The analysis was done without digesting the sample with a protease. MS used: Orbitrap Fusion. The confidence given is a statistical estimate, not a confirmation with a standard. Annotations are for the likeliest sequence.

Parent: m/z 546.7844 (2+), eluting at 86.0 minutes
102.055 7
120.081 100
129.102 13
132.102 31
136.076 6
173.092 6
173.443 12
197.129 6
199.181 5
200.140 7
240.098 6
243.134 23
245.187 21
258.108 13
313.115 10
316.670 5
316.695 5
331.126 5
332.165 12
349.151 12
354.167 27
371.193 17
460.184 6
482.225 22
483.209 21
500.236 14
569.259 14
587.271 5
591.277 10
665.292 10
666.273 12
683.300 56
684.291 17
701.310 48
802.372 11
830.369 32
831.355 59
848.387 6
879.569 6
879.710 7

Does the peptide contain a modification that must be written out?
Modifications to report: none.

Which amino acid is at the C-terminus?
That is leucine or isoleucine (L/I).

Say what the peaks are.
132.102 y(1) +I
245.187 y(2) +L
258.108 b(2) +QE
371.193 b(3) +L
500.236 b(4) +E
587.271 b(5) +S
701.310 b(6) +N
848.387 b(7) +F
240.098 b(2)-H2O
354.167 b(3)-NH3
482.225 b(4)-H2O
483.209 b(4)-NH3
569.259 b(5)-H2O
683.300 b(6)-H2O
684.291 b(6)-NH3
830.369 b(7)-H2O
831.355 b(7)-NH3
243.134 int EL
313.115 int ESN-H2O
331.126 int ESN
349.151 int SNF
102.055 Imm-E
120.081 Imm-F

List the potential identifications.
QELESNFLI (99%)

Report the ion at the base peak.
m/z 120.081 is labelled Imm-F, which refers to the immonium ion of phenylalanine.

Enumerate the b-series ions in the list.
b2, b3, b4, b5, b6 and b7.

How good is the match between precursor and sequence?
The mass error is +4.0 ppm, as the calculated m/z is 546.7822.

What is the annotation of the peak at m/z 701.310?
The ion observed at m/z 701.310 is b(6). It represents the first 6 residues (QELESN), charge 1+.